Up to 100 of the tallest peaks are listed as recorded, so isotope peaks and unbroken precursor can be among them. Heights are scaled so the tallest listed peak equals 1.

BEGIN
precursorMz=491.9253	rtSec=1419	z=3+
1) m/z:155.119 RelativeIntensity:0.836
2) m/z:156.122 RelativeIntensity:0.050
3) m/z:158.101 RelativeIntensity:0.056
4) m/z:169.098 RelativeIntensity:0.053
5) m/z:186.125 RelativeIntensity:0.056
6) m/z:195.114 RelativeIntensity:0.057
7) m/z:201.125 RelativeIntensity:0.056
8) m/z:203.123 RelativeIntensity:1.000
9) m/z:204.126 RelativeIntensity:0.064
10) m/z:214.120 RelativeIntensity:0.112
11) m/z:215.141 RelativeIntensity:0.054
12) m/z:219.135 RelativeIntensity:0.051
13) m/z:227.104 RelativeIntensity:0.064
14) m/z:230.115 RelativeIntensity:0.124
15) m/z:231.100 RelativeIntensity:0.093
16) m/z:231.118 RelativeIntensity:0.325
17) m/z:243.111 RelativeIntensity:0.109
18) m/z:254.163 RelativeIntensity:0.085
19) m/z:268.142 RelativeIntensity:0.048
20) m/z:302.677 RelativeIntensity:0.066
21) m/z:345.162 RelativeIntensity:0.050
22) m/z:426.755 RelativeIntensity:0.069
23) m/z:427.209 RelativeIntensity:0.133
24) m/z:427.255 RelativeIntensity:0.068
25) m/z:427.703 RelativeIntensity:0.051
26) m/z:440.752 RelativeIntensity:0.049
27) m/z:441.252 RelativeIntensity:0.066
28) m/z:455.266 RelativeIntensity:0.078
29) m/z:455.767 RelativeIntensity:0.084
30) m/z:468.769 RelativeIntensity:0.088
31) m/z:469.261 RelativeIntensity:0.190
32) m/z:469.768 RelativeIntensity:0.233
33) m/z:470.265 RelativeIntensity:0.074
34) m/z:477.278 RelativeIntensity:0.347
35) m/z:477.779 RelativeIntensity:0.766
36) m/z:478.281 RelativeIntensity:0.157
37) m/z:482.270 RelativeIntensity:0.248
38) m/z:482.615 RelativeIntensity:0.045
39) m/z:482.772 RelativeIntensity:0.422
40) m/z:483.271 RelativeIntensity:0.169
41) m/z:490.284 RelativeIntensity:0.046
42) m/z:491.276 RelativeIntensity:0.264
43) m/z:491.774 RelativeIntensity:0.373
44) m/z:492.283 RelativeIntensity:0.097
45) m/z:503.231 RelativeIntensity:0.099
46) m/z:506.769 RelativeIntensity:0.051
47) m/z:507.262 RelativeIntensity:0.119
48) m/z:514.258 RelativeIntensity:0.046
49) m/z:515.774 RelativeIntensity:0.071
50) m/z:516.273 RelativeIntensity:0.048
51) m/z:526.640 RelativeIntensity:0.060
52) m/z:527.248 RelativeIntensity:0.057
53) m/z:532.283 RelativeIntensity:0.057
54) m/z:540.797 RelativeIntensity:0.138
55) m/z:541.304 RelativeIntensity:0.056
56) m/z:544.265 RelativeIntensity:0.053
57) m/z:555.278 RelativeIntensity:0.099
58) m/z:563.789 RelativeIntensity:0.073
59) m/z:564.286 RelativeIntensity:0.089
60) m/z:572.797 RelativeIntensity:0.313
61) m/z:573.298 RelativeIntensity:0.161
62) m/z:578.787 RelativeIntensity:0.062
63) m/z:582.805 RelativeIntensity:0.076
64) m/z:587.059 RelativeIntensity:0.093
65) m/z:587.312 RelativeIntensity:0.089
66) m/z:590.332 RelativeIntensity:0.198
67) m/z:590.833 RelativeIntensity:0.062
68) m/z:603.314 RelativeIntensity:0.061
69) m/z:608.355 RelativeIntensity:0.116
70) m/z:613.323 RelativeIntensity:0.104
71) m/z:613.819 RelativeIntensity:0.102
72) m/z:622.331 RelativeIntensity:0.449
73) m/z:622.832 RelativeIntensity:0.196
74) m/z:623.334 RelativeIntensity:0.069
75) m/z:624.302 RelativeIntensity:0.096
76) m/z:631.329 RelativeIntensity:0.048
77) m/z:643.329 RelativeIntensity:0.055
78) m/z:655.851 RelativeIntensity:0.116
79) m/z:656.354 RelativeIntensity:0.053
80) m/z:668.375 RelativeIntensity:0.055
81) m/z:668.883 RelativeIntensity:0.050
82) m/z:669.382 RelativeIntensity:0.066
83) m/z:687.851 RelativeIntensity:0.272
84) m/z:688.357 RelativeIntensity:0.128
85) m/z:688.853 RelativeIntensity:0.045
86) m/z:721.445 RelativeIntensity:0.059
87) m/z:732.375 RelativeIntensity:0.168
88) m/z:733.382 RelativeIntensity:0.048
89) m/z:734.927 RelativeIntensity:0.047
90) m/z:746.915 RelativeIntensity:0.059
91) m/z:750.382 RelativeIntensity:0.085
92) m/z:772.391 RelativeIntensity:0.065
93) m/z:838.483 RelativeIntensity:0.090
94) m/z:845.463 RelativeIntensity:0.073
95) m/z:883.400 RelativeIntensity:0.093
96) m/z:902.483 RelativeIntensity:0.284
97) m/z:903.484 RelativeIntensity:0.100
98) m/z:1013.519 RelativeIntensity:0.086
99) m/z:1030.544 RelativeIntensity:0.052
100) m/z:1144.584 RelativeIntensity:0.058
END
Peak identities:
201.125 → y2-H2O+
203.123 → a2+
204.126 → a2+ isotope
219.135 → y2+
231.118 → b2+
243.111 → y4-H2O++
345.162 → MVN internal
503.231 → y4+
506.769 → y9-H2O++
507.262 → y9-NH3++
515.774 → y9++
516.273 → y9++ isotope
540.797 → y10-CH4SO++
541.304 → y10-CH4SO++ isotope
563.789 → y10-H2O++
564.286 → y10-NH3++
572.797 → y10++
573.298 → y10++ isotope
590.332 → y11-CH4SO++
590.833 → y11-CH4SO++ isotope
622.331 → y11++
622.832 → y11++ isotope
623.334 → y11++ 2nd isotope
631.329 → y5+
655.851 → y12-CH4SO++
656.354 → y12-CH4SO++ isotope
668.375 → y6-CH4SO+
687.851 → y12++
688.357 → y12++ isotope
688.853 → y12++ 2nd isotope
732.375 → y6+
733.382 → y6+ isotope
838.483 → y8-CH4SO+
845.463 → y7+
902.483 → y8+
903.484 → y8+ isotope
1013.519 → y9-NH3+
1030.544 → y9+
1144.584 → y10+
Best candidate: VMVNQGLTKHM[Oxidation]TV, probability 99%
Error: +4.1 ppm
Share of listed intensity explained: 42%
Cleavages seen: 10 of 12
From protein: G2/mitotic-specific cyclin-B1 (CCNB1, P14635)
Species: Homo sapiens
Precursor neutral mass: 1472.754 Da
Order taken from the database: H10-M11, T12-V13

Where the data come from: Taxon: Homo sapiens. No protease step here; the peptides were measured undigested. MS2 spectra: HCD, acquired on Q Exactive.